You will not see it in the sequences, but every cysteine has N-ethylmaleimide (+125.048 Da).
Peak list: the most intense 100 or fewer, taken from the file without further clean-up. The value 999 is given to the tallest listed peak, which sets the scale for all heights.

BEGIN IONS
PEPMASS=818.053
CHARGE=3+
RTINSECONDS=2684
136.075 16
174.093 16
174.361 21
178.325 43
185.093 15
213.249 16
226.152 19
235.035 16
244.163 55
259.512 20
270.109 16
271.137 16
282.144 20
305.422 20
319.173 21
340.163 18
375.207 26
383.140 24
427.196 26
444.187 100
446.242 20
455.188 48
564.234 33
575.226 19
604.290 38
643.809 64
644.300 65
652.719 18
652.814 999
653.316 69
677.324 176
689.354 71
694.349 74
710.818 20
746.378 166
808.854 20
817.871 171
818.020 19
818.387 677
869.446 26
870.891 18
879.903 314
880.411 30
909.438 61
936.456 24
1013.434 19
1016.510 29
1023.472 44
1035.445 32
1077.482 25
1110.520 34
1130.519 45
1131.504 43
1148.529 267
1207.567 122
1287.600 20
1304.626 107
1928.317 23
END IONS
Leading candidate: GPSPQNIPN(deam)GGGAPPSNYGPSSVGSR
Estimated probability: 80%
Competing matches: something unlisted (20%)
Fragment ions:
y3+ +GSR: 319.173
y7+: 689.354
y8+ +G: 746.378
y9+ +Y: 909.438
y10+ +N: 1023.472
y11+ +S: 1110.520
y12+ +P: 1207.567
y12++: 604.290
y13+ +P: 1304.626
y13++: 652.814
y19++: 879.903
y20++ +I: 936.456
b7+: 694.349
b12+: 1077.482
b13+ +A: 1148.529
y13-NH3+: 1287.600
y13-H2O++: 643.809
y13-NH3++: 644.300
y19-H2O++: 870.891
b6-NH3+: 564.234
b7-NH3+: 677.324
b13-H2O+: 1130.519
b13-NH3+: 1131.504
internal PS: 185.093
internal PN(deam)G: 270.109
internal PSP: 282.144
internal PQN: 340.163
internal PN(deam)GGGA: 455.188
Y immonium: 136.075
y13++ 13C: 653.316
y19++ 13C: 880.411

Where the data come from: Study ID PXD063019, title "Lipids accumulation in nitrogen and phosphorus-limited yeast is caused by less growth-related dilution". The study covers Yarrowia lipolytica and Rhodotorula toruloides. Experimental condition: strain: IFO0880; material: cells; method: label-free data-dependent acquisition, Orbitrap Fusion Lumos. Protease for the digest: trypsin. Fragmentation mode: HCD.